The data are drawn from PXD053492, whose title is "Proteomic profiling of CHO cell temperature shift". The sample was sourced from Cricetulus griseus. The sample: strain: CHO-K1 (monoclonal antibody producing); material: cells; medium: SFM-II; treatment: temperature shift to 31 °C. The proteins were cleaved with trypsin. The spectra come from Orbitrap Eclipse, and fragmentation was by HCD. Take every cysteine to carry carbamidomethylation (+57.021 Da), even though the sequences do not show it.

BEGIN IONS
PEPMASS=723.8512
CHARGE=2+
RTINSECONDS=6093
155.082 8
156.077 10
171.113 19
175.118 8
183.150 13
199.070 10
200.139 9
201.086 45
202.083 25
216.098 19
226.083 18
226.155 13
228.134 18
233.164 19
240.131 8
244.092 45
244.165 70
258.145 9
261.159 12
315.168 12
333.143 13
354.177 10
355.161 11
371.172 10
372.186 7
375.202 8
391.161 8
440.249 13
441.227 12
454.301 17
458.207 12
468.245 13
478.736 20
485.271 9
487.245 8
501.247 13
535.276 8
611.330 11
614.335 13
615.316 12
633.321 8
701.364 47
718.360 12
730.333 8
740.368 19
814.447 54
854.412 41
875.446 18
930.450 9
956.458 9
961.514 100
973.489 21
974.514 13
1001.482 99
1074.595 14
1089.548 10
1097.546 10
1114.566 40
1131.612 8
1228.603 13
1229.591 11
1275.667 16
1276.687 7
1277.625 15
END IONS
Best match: GVFHGIENFINEA [0.99]
Molecular formula: C66H95N17O20; Calculated monoisotopic mass: 1445.6939 Da; Matched intensity: 29%; Bonds covered: 7 of 12; Protein: Glutamate dehydrogenase 1, mitochondrial (Glud1, A0A8C2MML4); Protein's organism: Cricetulus griseus; Measured neutral mass: 1445.688 Da
Peaks accounted for: y2-H2O 201.086; y3 333.143; NFI internal 375.202; ENF internal 391.161; b4 441.227; b9 2+ 501.247; b6 611.330; b7 740.368; b8 854.412; a9 973.489; b9 1001.482; b10-NH3 1097.546; b10 1114.566; b11 1228.603